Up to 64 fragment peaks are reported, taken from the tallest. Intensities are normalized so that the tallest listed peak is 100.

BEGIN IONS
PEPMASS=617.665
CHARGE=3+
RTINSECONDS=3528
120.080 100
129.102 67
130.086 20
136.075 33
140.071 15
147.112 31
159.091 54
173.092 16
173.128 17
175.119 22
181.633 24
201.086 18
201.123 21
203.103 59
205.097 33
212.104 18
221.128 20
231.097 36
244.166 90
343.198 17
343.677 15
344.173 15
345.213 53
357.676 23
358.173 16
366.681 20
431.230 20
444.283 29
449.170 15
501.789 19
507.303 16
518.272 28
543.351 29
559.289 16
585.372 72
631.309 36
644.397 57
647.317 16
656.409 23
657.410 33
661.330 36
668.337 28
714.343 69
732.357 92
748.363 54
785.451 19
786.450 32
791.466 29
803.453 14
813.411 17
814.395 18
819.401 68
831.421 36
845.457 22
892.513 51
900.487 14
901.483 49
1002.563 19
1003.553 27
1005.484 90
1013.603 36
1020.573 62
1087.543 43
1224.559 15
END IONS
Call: KDVSSNTVQTFTVVTPK
Certainty: 99%
Modified residues: none
Elemental formula: C81H135N21O28
Calculated monoisotopic mass: 1849.9785 Da
Matched intensity: 48%
Bond coverage: 12 of 16
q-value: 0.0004
Observed mass: 1849.973 Da
Matched peaks: 147.112 -> y1; 244.166 -> y2; 345.213 -> y3; 444.283 -> y4; 543.351 -> y5; 644.397 -> y6; 791.466 -> y7; 892.513 -> y8; 1020.573 -> y9; 343.198 -> b3; 631.309 -> b6; 732.357 -> b7; 366.681 -> b7++; 831.421 -> b8; 129.102 -> y1-H2O; 130.086 -> y1-NH3; 1002.563 -> y9-H2O; 1003.553 -> y9-NH3; 501.789 -> y9-H2O++; 714.343 -> b7-H2O; 357.676 -> b7-H2O++; 813.411 -> b8-H2O; 814.395 -> b8-NH3; 173.128 -> int. TV-CO; 201.123 -> int. TV; 120.080 -> imm(F)

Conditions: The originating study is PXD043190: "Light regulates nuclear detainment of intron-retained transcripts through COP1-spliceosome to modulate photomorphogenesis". The biological material was derived from Arabidopsis thaliana. The proteins were cleaved with trypsin. Precursors were fragmented using HCD; instrument: Orbitrap Fusion.